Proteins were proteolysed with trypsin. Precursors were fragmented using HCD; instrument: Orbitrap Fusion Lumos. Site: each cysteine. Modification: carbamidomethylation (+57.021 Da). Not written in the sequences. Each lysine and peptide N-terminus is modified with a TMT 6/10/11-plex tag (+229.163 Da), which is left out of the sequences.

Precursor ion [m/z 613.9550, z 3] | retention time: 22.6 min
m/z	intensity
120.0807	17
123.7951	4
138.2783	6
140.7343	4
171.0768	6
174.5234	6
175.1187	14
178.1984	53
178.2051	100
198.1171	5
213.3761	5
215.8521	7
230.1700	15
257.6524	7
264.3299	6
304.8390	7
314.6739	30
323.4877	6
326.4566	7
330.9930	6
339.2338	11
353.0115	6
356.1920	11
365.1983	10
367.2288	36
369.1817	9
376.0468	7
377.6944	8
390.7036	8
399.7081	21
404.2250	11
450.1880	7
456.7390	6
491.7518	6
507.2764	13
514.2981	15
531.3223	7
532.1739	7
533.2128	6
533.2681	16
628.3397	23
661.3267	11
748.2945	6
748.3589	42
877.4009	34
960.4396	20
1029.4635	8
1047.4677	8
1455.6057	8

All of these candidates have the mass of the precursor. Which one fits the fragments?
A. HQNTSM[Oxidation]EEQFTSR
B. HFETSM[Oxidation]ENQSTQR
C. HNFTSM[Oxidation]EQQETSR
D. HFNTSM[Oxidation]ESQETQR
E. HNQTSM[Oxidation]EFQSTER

D

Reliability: very high
Assignments: 748.3589 y6+; 367.2288 b1+; 877.4009 y7+; 314.6739 b3++; 628.3397 b3+; 399.7081 b5-H2O++; 960.4396 y8-CH4SO+; 120.0807 imm(F); 533.2681 y4+; 230.1700 intact tag; 514.2981 b2+; 175.1187 y1+; 356.1920 b4-H2O++; 339.2338 a1+; 661.3267 y5+; 404.2250 y3+; 365.1983 b4++; 1455.6057 y12-H2O+; 1047.4677 y9-CH4SO+; 257.6524 b2++